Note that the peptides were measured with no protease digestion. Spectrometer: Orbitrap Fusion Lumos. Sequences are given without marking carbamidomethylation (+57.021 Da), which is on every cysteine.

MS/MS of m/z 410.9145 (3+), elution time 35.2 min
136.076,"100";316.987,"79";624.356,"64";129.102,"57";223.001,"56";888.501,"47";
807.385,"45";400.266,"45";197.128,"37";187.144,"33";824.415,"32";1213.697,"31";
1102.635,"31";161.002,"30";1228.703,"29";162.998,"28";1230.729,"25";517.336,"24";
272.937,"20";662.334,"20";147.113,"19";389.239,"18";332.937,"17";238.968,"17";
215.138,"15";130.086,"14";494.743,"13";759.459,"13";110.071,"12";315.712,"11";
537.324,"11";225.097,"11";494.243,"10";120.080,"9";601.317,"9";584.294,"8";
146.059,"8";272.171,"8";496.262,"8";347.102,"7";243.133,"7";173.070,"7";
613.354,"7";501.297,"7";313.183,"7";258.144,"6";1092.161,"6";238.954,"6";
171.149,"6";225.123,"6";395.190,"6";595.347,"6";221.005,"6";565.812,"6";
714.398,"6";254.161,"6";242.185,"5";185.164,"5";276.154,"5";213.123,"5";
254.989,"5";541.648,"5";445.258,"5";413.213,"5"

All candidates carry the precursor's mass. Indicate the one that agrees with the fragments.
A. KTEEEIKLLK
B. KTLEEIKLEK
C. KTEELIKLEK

B

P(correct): 0.99
Assigned peaks: {"y_1-H2O": 129.10, "y_1-NH3": 130.09, "y_1": 147.11, "b_2-NH3": 213.12, "y_2-H2O": 258.14, "y_2": 276.15, "y_5++": 315.71, "y_3": 389.24, "y_8++": 501.30, "y_4": 517.34, "b_5-NH3": 584.29, "b_5": 601.32, "b_6": 714.40, "y_6": 759.46, "y_7": 888.50, "y_9": 1102.64, "parent": 1230.73}